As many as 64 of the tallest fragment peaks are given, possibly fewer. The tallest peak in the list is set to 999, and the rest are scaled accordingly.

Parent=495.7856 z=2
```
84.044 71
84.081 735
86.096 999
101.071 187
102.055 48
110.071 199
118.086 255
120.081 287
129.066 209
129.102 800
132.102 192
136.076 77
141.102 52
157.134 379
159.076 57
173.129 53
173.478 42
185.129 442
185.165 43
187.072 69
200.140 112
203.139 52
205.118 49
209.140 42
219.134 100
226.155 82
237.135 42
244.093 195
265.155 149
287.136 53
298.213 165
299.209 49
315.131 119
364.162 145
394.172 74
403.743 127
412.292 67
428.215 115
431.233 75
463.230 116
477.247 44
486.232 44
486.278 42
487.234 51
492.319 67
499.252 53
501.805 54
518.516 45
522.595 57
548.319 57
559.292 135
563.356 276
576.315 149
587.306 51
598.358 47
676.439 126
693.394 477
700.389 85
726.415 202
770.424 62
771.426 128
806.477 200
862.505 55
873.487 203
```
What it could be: {"GADALAKVFV": 0.99}
Modifications: none; Monoisotopic mass: 989.5546 Da; Matched intensity: 45%; Bonds covered: 7 of 9; Order not fixed by the main ion series: G1-A2, K7-V8
Fragment annotation:
ion	m/z
y(1)	118.086
y(2)	265.155
y(4)	492.319
y(5)	563.356
y(6)	676.439
y(8)	862.505
b(2)	129.066
b(3)	244.093
b(4)	315.131
b(5)	428.215
b(6)	499.252
b(8)	726.415
b(9)	873.487
a(2)	101.071
a(4)	287.136
internal AKV	299.209
internal LAKV	412.292
imm K-NH3	84.081
imm L/I	86.096
imm F	120.081

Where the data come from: The sample analysed here came from Homo sapiens. Experimental condition: run type: fraction series; strain: SK-N-MC expressing HLA-A*02:01; material: cells; health: Ewing sarcoma; treatment: interferon gamma; dose: 100 IU/mL; time: 24 h; extract: HLA class I peptides (bb7.2 immunoprecipitation); fraction: 5. The peptides went into the measurement without being digested by a protease. MS/MS on Orbitrap Fusion, fragmentation by HCD.